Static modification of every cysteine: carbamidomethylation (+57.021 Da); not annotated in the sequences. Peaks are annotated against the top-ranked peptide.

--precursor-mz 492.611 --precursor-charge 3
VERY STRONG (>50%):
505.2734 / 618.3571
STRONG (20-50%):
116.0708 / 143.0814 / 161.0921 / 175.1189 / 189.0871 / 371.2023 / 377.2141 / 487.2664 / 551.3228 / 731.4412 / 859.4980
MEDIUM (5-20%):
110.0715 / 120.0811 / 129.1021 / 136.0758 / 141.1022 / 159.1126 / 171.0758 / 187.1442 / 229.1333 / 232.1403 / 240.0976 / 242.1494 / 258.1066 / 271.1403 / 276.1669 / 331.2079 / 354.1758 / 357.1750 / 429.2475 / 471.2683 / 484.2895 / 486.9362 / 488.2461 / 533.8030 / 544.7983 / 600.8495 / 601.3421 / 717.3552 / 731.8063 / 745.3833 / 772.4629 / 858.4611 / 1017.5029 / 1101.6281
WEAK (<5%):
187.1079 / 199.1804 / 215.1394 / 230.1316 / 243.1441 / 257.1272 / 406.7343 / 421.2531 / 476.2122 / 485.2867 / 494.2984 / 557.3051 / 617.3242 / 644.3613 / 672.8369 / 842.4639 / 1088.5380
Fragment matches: 159.1126 int. SV-CO, 161.0921 a2, 171.0758 b2-H2O, 175.1189 y1, 187.1079 int. SV, 189.0871 b2, 242.1494 int. QI, 258.1066 b3-H2O, 276.1669 y2, 357.1750 b4-H2O, 371.2023 int. K[GG]Q, 377.2141 y3, 429.2475 int. SVK[GG], 484.2895 int. K[GG]QI, 486.9362 precursor-NH3+++, 487.2664 y4-H2O, 488.2461 y4-NH3, 505.2734 y4, 551.3228 y8++, 557.3051 int. SVK[GG]Q, 617.3242 b5, 618.3571 y5, 731.4412 y6, 745.3833 b6, 858.4611 b7, 859.4980 y7, 1101.6281 y8
Ranked matches: {"STSVK[GG]QILQTTR": 0.99}
Modified residues: a diglycine remnant of ubiquitin on K5; Theoretical neutral mass: 1474.8104 Da; Intensity explained: 67%; Backbone bonds with an ion: 9 of 11; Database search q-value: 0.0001; Protein match: AI607873 protein (Ifi207, B2RWU7); Residues: 424-435

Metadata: Source organism: Mus musculus. Experimental condition: material: macrophages; treatment: interleukin-4; extract: K-ε-GG ubiquitin remnant peptide enrichment. The digesting enzyme was trypsin. Fragmentation: HCD; instrument: Q Exactive.